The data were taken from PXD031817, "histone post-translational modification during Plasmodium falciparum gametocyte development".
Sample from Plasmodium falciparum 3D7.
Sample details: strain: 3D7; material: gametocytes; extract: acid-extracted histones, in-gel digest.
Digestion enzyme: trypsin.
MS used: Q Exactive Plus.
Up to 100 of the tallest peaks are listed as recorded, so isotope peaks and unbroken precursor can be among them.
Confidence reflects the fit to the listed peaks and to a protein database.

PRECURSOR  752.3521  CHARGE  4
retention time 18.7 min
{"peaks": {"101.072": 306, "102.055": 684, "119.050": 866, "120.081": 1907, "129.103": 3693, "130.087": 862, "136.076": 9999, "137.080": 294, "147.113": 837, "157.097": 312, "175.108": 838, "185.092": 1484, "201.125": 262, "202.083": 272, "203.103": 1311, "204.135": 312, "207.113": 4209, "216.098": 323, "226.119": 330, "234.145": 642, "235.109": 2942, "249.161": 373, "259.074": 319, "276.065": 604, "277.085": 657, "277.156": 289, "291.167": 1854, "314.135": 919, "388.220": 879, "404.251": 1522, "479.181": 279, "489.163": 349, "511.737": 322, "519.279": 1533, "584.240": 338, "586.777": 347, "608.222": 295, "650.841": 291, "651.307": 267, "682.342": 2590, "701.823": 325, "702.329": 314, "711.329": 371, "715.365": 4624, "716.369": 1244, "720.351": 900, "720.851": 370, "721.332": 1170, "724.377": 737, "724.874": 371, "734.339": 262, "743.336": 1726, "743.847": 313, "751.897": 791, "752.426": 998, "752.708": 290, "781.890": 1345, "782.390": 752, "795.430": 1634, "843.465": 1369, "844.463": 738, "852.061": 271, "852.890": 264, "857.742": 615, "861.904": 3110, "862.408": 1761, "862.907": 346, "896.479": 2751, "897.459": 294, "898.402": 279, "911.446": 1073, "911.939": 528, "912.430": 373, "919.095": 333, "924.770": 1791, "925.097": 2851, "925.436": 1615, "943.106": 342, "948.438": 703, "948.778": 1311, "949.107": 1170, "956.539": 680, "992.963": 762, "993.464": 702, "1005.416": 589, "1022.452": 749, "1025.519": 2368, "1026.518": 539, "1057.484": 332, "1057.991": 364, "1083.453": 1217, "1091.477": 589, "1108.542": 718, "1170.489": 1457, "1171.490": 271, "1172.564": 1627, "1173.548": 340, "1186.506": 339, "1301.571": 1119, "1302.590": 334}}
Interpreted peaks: imm Y 136.076 | y7 715.365 | a2 207.113 | y1-H2O 129.103 | y15 2+ 861.904 | b2 235.109 | y24 3+ iso1 925.097 | imm F 120.081 | y24 3+ 924.770 | y15 2+ iso1 862.408 | y24 3+ iso2 925.436 | y8 843.465 | y14 2+ 781.890 | y25 3+ iso1 948.778 | y7 iso1 716.369 | y25 3+ iso2 949.107 | b22-NH3 2+ 1301.571 | y16 2+ 911.446 | y4 388.220 | y1-NH3 130.087 | y1 147.113 | y17 2+ 992.963 | y14 2+ iso1 782.390 | b9 1022.452 | y8 iso1 844.463 | y13 2+ 724.377 | y25 3+ 948.438 | y17 2+ iso1 993.464 | imm E 102.055 | y9 956.539 | y22 3+ 857.742 | int(C(cam)D) 276.065 | b9-NH3 1005.416 | y13 2+ iso1 724.874 | y18 2+ iso1 1057.991 | y15 2+ iso2 862.907 | b20-NH3 2+ 1186.506 | y18 2+ 1057.484 | int(NT) 216.098 | b9 2+ 511.737 | imm Q 101.072 | imm Y iso1 137.080 | y12 2+ 650.841 | int(DFTD) 479.181 | int(SN) 202.083 | y15-H2O 2+ 852.890
Peptide: YASNNTNKEYVC(cam)DFTDQLKPTESGPK (confidence 0.99)
Chemical formula: C129H196N34O47S
Theoretical neutral mass: 3005.3713 Da
Backbone bonds with an ion: 15 of 25
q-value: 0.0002
From protein: Gametocyte surface protein P230 (PFS230, P68874)
Location: 582-607
Protein's organism: Plasmodium falciparum
Residues the ladder does not order: S3-N4, N5-K8, T15-Q17, P20-E22, S23-P25